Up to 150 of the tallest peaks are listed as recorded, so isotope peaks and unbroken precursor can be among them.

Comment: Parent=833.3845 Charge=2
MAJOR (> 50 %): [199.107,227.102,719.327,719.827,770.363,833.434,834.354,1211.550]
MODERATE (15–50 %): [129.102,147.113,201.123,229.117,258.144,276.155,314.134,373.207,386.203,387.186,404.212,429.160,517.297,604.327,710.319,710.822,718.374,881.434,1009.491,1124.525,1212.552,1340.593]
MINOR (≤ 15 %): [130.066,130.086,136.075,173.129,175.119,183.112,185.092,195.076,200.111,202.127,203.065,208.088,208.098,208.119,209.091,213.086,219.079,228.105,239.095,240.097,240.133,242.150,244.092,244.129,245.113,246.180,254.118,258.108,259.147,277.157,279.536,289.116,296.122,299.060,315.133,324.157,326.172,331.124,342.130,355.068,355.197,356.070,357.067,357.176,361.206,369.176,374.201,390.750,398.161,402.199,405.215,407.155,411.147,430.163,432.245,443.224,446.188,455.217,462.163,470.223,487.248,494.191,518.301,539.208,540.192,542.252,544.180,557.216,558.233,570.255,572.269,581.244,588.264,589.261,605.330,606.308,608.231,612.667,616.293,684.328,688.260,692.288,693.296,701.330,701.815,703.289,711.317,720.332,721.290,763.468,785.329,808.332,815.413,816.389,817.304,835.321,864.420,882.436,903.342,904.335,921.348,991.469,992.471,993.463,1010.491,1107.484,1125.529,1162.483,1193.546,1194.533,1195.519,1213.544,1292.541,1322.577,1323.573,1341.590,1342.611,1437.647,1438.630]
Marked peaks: y(1) +K (147.113); y(2) +E (276.155); y(3) +Q (404.212); y(4) +L (517.297); y(5) +S (604.327); y(6) +N (718.374); y(7) +Y (881.434); y(8) +Q (1009.491); y(9) +D (1124.525); y(10) +S (1211.550); y(11) +E (1340.593); y(12) +P (1437.647); y(12)^2 (719.327); b(2) +LD (229.117); b(3) +P (326.172); b(4) +E (455.217); b(7) +SDQ (785.329); y(1)-18 (129.102); y(1)-17 (130.086); y(2)-18 (258.144); y(3)-18 (386.203); y(3)-17 (387.186); y(8)-17 (992.471); y(9)-17 (1107.484); y(10)-18 (1193.546); y(10)-17 (1194.533); y(11)-18 (1322.577); y(12)-18^2 (710.319); a(2) (201.123); int(DP-28) (185.092); int(PE-28) (199.107); int(SD) (203.065); int(PE-18) (209.091); int(DP) (213.086); int(PE) (227.102); int(QE-18) (240.097); int(LQ) (242.150); int(DQ) (244.092); int(QE) (258.108); int(PES-18) (296.122); int(PES) (314.134); int(SDQ) (331.124); int(DPE) (342.130); int(DQY) (407.155); int(DPES) (429.160); int(NSLQ) (443.224); int(SDQY) (494.191); int(PESDQ) (557.216); Imm-Y (136.075); int(PE-28) isotope (200.111); a(2) isotope (202.127); int(PE) isotope (228.105); y(2)-18 isotope (259.147); y(2) isotope (277.157); y(3) isotope (405.215); int(DPES) isotope (430.163); y(4) isotope (518.301); y(5) isotope (605.330); y(12)-18^2 isotope (710.822); y(12)-18^2 2nd isotope (711.317); y(12)^2 isotope (719.827); y(12)^2 2nd isotope (720.332); y(7) isotope (882.436); y(8) isotope (1010.491); y(9) isotope (1125.529); y(10) isotope (1212.552); y(11)-18 isotope (1323.573); y(11) isotope (1341.590)
Match: LDPESDQYNSLQEK, 99%
PTMs: none
Calculated monoisotopic mass: 1664.7530 Da
Explained intensity: 69%
Bonds covered: 12 of 13
Neutral mass: 1664.754 Da

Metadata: The digesting enzyme was trypsin. Spectra were acquired by HCD fragmentation; the instrument was Q Exactive.